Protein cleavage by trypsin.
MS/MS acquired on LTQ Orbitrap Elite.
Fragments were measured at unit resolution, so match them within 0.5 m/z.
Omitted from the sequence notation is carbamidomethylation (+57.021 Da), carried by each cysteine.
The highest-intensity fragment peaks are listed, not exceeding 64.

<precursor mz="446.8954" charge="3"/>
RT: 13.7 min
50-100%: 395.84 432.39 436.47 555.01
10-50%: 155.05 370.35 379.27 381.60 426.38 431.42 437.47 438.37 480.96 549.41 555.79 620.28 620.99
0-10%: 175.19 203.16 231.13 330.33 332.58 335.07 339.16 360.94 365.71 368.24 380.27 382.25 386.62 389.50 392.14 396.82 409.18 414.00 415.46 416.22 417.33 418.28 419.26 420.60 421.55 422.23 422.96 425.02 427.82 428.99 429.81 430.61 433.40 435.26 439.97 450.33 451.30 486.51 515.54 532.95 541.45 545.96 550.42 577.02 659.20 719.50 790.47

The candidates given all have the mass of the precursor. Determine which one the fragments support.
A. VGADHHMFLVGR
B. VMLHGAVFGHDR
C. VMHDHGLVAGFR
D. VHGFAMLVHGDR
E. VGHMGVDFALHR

C - VMHDHGLVAGFR.

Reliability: almost certain
Peak labels:
- 175.19: y1
- 203.16: a2
- 231.13: b2
- 368.24: b3
- 370.35: y10^3
- 379.27: y3
- 380.27: y3 iso1
- 395.84: b7^2
- 428.99: y8^2
- 432.39: y4-18
- 433.40: y4-18 iso1
- 436.47: b8-18^2
- 450.33: y4
- 480.96: b9^2
- 549.41: y5
- 550.42: y5 iso1
- 555.01: y10^2
- 620.28: b5 or y11^2
- 719.50: y7
- 790.47: b7